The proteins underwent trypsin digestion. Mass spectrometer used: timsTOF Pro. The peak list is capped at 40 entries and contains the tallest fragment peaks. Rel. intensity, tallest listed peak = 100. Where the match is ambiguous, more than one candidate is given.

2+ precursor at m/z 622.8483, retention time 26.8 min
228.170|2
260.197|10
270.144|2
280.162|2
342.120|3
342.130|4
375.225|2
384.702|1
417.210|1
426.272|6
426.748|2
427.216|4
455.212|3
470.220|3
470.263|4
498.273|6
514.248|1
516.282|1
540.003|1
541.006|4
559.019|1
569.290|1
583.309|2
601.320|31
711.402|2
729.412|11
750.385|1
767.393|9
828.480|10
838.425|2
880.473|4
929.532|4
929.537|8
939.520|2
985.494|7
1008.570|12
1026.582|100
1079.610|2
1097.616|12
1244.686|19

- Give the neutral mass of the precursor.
  Result 1243.682 Da; calc: (m/z − 1.00728) × 2.

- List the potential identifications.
  1) FAPTVKPEDLK (confidence 0.99)

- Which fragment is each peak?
  int VK = 228.17, y2+ = 260.20, int APT = 270.14, int PED = 342.13, y3+ = 375.23, b4+ = 417.21, int PTVK = 426.27, int PEDL = 455.21, int KPED = 470.22, b5-H2O+ = 498.27, b5+ = 516.28, y5-H2O+ = 583.31, y5+ = 601.32, y6-H2O+ = 711.40, y6+ = 729.41, y7+ = 828.48, y8+ = 929.53, b9+ = 985.49, y9-H2O+ = 1008.57, y9+ = 1026.58, y10-H2O+ = 1079.61, y10+ = 1097.62, precursor+ = 1244.69

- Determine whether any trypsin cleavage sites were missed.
  None were missed.

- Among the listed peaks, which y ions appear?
  y2, y3, y5, y6, y7, y8, y9 and y10.